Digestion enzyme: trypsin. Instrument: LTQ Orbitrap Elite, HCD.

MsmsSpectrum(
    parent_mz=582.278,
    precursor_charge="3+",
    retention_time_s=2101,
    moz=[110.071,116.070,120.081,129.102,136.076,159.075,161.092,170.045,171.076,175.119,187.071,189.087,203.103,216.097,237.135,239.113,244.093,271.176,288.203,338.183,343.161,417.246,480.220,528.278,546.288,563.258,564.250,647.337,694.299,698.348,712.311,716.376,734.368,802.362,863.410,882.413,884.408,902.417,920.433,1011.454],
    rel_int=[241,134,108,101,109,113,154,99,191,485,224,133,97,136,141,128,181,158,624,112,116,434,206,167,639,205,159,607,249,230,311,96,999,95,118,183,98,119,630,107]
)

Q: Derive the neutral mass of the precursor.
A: 1743.812 Da, where the mass equals 3 times (m/z − 1.00728).

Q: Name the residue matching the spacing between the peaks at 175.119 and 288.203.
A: Observed difference: 113.084. Matching residue: leucine or isoleucine (L/I). Residue mass: 113.084.

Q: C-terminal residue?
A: R (arginine).

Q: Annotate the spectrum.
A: 110.07 [H immonium] | 159.08 [GQ[+0.9840]-CO internal] | 161.09 [ST-CO internal] | 171.08 [ST-H2O internal] | 175.12 [y1] | 187.07 [GQ[+0.9840] internal] | 189.09 [ST internal] | 216.10 [a2] | 237.14 [VH internal] | 239.11 [HT internal] | 244.09 [b2] | 271.18 [y2-NH3] | 288.20 [y2] | 338.18 [VHT internal] | 343.16 [b3] | 417.25 [y3] | 480.22 [b4] | 528.28 [y4-H2O] | 546.29 [y4] | 563.26 [b5-H2O] | 647.34 [y5] | 694.30 [b6-H2O] | 712.31 [b6] | 734.37 [y6] | 863.41 [y7] | 882.41 [b8] | 902.42 [y8-H2O] | 920.43 [y8] | 1011.45 [b9]

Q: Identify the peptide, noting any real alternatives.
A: NEVHTMLGQ[+0.9840]STEEIR - 99%

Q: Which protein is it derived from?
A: Apolipoprotein E (Apoe, P08226), residues 130 to 144.

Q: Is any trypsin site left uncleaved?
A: It has none.

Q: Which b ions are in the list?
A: b2, b3, b4, b6, b8 and b9.

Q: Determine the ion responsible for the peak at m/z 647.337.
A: The peak at m/z 647.337 is y5: the last 5 residues (TEEIR), charge 1+.